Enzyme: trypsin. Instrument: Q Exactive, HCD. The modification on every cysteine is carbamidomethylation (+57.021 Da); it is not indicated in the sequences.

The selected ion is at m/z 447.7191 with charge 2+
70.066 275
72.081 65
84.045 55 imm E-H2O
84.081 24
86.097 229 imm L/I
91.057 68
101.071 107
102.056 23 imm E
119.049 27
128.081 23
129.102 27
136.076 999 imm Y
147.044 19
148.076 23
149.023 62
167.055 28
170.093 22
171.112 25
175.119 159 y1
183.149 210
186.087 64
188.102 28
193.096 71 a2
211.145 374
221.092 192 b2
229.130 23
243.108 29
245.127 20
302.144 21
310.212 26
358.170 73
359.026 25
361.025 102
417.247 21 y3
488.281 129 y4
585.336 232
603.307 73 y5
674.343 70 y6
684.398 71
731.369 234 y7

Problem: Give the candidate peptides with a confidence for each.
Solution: YGADALER (99%)

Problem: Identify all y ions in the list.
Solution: y1, y3, y4, y5, y6 and y7.

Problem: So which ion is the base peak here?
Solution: What appears at m/z 136.076 is imm Y, namely the immonium ion of tyrosine.